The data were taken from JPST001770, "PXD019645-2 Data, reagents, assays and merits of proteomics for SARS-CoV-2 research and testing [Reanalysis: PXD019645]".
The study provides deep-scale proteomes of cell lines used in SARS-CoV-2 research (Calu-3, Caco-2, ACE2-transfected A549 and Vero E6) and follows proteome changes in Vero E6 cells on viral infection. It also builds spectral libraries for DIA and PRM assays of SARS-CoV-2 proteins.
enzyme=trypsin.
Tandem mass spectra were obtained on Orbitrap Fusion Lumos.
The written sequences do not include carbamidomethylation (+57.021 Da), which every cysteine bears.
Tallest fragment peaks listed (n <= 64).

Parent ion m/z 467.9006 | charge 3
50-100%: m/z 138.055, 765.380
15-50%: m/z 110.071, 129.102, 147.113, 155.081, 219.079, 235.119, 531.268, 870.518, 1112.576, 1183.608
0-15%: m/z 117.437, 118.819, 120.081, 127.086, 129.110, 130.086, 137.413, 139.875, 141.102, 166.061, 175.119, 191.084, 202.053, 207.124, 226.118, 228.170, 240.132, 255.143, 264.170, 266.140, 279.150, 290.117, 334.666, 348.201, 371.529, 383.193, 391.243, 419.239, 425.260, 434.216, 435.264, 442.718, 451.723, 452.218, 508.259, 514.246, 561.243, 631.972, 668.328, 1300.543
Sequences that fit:
1. AM(ox)APLHPHPAGMR: high
Chemical formula: C60H96N20O15S2
Theoretical neutral mass: 1400.6805 Da
Mass error: -0.4 ppm
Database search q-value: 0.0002
Residues the ladder does not order: A1-M2, A10-M12
Identified fragments:
y(1) +R: 175.119
y(4) +AGM: 434.216
y(5) +P: 531.268
y(5)^2: 266.140
y(6) +H: 668.328
y(6)^2: 334.666
y(7) +P: 765.380
y(7)^2: 383.193
y(8)^2 +H: 451.723
y(9)^2 +L: 508.259
y(10) +P: 1112.576
y(10)^3: 371.529
y(11) +A: 1183.608
b(2) +AM(ox): 219.079
b(3) +A: 290.117
y(5)-NH3: 514.246
b(2)-CH4SO: 155.081
b(3)-CH4SO: 226.118
a(2): 191.084
int HP-CO: 207.124
int HP: 235.119
int PLH: 348.201
int APLH: 419.239
immonium H: 110.071